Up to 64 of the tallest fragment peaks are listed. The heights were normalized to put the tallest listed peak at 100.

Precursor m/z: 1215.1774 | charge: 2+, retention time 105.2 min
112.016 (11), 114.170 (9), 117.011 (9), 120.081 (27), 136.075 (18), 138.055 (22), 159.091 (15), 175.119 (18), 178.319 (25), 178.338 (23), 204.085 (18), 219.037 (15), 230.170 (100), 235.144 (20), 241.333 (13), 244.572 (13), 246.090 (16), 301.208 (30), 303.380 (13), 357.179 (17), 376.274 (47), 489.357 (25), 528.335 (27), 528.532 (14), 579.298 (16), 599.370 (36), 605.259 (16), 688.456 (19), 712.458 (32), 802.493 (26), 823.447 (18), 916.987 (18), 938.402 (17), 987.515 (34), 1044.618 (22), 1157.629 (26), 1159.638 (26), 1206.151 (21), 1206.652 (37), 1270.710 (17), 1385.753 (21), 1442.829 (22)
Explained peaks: 376.274 [y1+], 489.357 [y2+], 688.456 [y4+], 802.493 [y5+], 1044.618 [y7+], 1159.638 [y8+], 1442.829 [y11+], 301.208 [b1+], 528.335 [b3+], 599.370 [b4+], 712.458 [b5+], 987.515 [b7+], 1157.629 [b9+], 1270.710 [b10+], 1385.753 [b11+], 1206.151 [p-H2O++], 1206.652 [p-NH3++], 357.179 [int. ELN], 230.170 [whole tag]
Proposed sequence: (tmt)-ALNALC(cam)DGLIDELNQALK(tmt) [99%]
Mods: a TMT 6/10/11-plex tag on the N-terminus, carbamidomethylation on C6 and a TMT 6/10/11-plex tag on K18
Chemical formula: C100[13C]8H183N25[15N]2O33S
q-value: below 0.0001
Precursor neutral mass: 2428.340 Da
Order not fixed by the main ion series: L2-N3, C6-D7, G8-L9, E12-L13, Q15-A16

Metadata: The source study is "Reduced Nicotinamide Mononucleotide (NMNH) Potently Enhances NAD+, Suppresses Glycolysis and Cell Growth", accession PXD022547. The origin of the sample is Homo sapiens. Proteins were cut into peptides with trypsin. Instrument: Orbitrap Fusion Lumos, HCD.